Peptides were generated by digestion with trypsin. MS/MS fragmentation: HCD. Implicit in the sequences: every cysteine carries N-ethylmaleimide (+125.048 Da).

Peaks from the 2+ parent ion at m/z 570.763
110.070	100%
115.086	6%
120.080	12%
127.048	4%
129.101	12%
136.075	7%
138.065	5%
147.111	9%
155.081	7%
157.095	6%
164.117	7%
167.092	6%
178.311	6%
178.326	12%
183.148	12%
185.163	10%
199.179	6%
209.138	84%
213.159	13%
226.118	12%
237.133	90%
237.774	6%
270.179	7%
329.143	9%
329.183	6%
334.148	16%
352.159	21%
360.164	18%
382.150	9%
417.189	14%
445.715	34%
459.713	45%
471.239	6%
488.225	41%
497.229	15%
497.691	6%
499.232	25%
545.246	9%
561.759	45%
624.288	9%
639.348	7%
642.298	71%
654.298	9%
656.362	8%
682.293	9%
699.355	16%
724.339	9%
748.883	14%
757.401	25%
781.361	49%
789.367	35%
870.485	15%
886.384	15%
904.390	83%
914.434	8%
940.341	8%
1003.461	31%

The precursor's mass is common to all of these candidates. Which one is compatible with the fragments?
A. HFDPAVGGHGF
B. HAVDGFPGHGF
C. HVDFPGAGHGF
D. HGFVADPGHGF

C = HVDFPGAGHGF. Ion matches (b and y): 7 for A, 7 for B, 14 for C and 7 for D.

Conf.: 99%
Peak labels:
mz,ion
110.070,H immonium
237.133,b2+
209.138,a2+
904.390,y9+
642.298,y7+
781.361,b8+
459.713,b9++
561.759,precursor-H2O++
488.225,y5+
789.367,y8+
1003.461,y10+
499.232,b4+
352.159,b3+
360.164,y3+
334.148,b3-H2O+
886.384,y9-H2O+
417.189,y4+
120.080,F immonium
226.118,int PGA
545.246,y6+
724.339,b7+
155.081,int PG